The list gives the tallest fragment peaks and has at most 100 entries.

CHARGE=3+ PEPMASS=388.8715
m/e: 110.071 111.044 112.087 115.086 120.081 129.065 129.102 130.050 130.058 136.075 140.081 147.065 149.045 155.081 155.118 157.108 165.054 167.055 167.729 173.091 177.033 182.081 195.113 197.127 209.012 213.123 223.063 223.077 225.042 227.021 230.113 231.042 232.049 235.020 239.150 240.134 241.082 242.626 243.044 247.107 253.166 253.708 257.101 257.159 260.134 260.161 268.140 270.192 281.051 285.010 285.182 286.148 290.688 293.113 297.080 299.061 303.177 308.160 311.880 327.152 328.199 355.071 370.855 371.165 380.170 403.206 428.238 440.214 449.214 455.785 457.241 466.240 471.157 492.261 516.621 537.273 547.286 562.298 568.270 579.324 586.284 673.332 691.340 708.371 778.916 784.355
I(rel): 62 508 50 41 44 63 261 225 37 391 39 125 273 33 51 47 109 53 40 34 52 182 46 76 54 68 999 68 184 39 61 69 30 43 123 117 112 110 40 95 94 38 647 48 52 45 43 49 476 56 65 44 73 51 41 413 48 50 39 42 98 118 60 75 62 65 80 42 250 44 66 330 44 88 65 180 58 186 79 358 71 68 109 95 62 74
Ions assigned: 182.08: y(1); 466.24: y(3); 579.32: y(4); 708.37: y(5); 257.16: b(2); 328.20: b(3); 457.24: b(4); 586.28: b(5); 428.24: b(7)++; 492.26: b(8)++; 293.11: y(2)-NH3; 449.21: y(3)-NH3; 562.30: y(4)-NH3; 691.34: y(5)-NH3; 239.15: b(2)-H2O; 240.13: b(2)-NH3; 120.08: b(2)-H2O++; 440.21: b(4)-NH3; 568.27: b(5)-H2O; 112.09: immonium R-NH3; 136.08: immonium Y
Peptide: KQAEELRQY 99%
PTMs: none
Calculated mass: 1163.5935 Da
Precursor error: -0.7 ppm
Intensity explained: 28%
Backbone bonds with an ion: 7 of 8
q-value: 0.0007
Measured neutral mass: 1163.593 Da
Residues the ladder does not order: K1-Q2

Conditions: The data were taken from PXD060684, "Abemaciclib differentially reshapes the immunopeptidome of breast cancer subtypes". Organism(s): Homo sapiens. Sample details: strain: CAMA-1; material: cell line; health: breast adenocarcinoma (HR+); treatment: abemaciclib. Proteolytic digestion was not part of the sample preparation. Run on LTQ FT.